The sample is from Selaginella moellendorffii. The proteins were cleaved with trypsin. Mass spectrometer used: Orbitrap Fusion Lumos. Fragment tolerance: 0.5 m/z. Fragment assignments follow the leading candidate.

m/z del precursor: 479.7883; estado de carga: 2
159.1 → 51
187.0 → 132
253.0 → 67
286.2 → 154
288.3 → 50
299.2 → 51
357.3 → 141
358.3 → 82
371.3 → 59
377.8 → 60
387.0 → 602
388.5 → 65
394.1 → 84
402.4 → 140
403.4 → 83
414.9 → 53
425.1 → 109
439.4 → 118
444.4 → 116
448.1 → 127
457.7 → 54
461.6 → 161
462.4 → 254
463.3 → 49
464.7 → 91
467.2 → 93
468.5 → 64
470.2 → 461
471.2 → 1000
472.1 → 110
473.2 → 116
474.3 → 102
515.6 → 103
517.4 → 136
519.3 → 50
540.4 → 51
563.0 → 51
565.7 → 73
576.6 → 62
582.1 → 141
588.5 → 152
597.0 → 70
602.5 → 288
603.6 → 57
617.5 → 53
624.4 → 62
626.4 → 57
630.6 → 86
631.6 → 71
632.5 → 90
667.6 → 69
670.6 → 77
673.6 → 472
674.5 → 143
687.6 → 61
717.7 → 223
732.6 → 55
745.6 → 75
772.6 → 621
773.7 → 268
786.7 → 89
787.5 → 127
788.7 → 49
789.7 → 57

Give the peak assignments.
y2+ = 288.3, y3+ = 402.4, y4+ = 515.6, y5+ = 602.5, y6+ = 673.6, y7+ = 772.6, y7++ = 387.0, b3+ = 286.2, b4+ = 357.3, b5+ = 444.4, prec-H2O++ = 471.2, y5+ M+1 = 603.6, y6+ M+1 = 674.5, y7+ M+1 = 773.7

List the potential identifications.
SVVASLNLR, probability 0.99

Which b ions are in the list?
b3, b4 and b5.

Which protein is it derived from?
ER membrane protein complex subunit 1 (SELMODRAFT_84520, D8R415), residues 48 to 56 (shared; other genes: 1).